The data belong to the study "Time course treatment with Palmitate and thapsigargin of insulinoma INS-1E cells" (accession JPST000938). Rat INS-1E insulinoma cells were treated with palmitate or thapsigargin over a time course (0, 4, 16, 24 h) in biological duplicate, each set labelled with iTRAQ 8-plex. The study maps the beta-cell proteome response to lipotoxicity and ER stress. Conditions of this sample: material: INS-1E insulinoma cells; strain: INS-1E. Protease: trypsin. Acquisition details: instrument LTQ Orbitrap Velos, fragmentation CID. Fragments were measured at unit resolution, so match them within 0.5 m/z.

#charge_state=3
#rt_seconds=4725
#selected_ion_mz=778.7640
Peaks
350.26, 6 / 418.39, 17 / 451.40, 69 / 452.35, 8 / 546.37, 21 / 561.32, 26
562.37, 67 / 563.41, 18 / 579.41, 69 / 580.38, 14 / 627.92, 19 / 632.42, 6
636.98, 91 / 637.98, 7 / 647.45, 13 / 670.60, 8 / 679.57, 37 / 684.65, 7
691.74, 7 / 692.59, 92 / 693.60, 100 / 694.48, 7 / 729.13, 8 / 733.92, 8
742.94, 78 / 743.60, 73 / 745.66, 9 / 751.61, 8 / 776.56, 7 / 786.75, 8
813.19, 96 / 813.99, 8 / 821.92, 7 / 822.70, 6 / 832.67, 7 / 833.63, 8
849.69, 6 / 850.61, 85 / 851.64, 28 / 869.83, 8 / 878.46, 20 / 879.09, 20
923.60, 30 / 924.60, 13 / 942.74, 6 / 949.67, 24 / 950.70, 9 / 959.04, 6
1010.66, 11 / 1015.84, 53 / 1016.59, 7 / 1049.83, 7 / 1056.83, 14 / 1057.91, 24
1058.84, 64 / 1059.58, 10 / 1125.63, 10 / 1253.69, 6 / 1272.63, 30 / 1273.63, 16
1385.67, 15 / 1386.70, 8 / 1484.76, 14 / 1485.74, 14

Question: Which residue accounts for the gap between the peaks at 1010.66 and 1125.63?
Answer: Observed 114.97, residue mass 115.03, matched to aspartate (D).

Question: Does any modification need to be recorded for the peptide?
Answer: Yes, an iTRAQ 8-plex tag on the N-terminus, oxidation on M8 and an iTRAQ 8-plex tag on K15.

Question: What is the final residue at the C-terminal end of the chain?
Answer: Lysine, K.

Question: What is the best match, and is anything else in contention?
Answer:
* (+304.21)-LQTEFSDM(+15.99)IVSALQK(+304.21) - high, 99%

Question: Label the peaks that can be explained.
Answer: {"y1": 451.40, "y2": 579.41, "y3": 692.59, "y5": 850.61, "y6": 949.67, "y14²⁺": 959.04, "b1": 418.39, "b2": 546.37, "b3": 647.45, "b4": 776.56, "b5": 923.60, "b6": 1010.66, "b7": 1125.63, "b8": 1272.63, "b8²⁺": 636.98, "b9": 1385.67, "b9²⁺": 693.60, "b10": 1484.76, "b10²⁺": 742.94, "b11²⁺": 786.75, "b12²⁺": 821.92, "b13²⁺": 878.46, "b14²⁺": 942.74, "y2-NH3": 562.37, "y4-H2O": 745.66, "y5-H2O": 832.67, "y5-NH3": 833.63, "b8-H2O²⁺": 627.92, "b9-H2O²⁺": 684.65, "b10-H2O²⁺": 733.92, "b12-H2O²⁺": 813.19, "y1 isotope": 452.35, "y2 isotope": 580.38, "y5 isotope": 851.64, "b5 isotope": 924.60, "y6 isotope": 950.70, "b8 isotope": 1273.63, "b9 isotope": 1386.70, "b10 isotope": 1485.74}